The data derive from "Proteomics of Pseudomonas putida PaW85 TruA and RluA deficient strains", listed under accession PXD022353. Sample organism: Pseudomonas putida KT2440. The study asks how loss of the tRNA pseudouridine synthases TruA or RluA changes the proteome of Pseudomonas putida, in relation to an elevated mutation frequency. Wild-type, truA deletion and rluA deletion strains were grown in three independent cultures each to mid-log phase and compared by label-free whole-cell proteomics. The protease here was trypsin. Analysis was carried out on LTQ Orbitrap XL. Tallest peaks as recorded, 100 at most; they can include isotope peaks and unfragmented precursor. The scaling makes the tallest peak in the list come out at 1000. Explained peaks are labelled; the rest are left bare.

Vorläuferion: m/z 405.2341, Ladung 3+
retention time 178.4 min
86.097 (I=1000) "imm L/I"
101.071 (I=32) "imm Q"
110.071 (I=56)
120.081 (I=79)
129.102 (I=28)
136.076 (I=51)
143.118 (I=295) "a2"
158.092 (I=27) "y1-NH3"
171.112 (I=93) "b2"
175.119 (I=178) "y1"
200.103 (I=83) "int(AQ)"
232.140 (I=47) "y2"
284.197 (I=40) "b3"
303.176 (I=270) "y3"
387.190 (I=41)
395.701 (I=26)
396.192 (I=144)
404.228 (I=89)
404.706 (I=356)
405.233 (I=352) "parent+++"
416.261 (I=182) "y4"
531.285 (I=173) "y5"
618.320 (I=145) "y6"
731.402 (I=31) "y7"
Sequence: GLIAQLSDIAGR
ID confidence: firm
Close rivals: -
Molecular formula: C52H92N16O17; Theoretical neutral mass: 1212.6826 Da; Explained intensity: 77%; Bond coverage: 9 of 11; Protein: UDP-N-acetylmuramoyl-L-alanyl-D-glutamate--2,6-diaminopimelate ligase (murE, Q88N81); Location: 82-93; Protein's organism: Pseudomonas putida; Neutral mass: 1212.680 Da